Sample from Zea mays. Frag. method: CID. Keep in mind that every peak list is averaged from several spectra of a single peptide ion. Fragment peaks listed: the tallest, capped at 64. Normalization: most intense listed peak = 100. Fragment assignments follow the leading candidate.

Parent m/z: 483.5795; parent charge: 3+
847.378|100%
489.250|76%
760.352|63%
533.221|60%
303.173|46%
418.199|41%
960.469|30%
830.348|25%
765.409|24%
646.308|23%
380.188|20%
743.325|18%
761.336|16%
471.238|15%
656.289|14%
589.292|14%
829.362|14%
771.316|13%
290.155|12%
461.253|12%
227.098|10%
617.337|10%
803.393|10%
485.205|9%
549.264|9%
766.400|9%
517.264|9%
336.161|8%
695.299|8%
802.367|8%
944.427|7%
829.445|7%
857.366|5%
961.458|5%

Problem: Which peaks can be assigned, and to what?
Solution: 303.17 y_2; 418.20 y_3; 461.25 a_4; 471.24 b_4-H2O; 489.25 b_4; 533.22 y_4; 549.26 y_9++; 646.31 y_5; 743.33 y_6-NH3; 760.35 y_6; 829.36 y_7-H2O; 830.35 y_7-NH3; 847.38 y_7; 960.47 y_8; 961.46 y_8 isotope

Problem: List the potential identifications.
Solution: HTLHLSNLDDQR
Posterior probability: 99%

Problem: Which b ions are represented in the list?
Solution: b4.